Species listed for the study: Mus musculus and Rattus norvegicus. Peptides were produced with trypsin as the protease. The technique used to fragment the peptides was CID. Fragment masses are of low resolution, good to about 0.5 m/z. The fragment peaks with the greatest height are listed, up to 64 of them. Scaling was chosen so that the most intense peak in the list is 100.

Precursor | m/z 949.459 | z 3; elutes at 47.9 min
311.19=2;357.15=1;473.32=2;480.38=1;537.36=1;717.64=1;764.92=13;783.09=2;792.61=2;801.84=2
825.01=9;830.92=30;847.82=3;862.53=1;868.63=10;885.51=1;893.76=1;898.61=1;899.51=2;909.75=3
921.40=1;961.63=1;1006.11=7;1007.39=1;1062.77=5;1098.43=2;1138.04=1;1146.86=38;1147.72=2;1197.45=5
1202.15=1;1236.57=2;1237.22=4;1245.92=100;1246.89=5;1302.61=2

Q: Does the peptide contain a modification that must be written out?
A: No, none to report.

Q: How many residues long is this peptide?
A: 26 residues in total.

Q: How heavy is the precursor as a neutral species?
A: 2845.355 Da. Working: subtract the proton mass 1.00728 from the m/z, then multiply by 3.

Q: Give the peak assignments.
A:
- y15 2+, 847.82
- y18 2+ +EST, 1006.11
- y19 2+ +L, 1062.77
- y20 2+ +A, 1098.43
- y21 2+ +P, 1146.86
- y21 3+, 764.92
- y22 2+ +T, 1197.45
- y23 2+ +P, 1245.92
- y23 3+, 830.92
- y24 3+ +I, 868.63
- y23-H2O 3+, 825.01

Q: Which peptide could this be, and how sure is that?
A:
1. ENIPTPALESTESSNTTIEDEDVKAR 99%

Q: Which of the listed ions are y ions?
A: y15, y18, y19, y20, y21, y22, y23 and y24.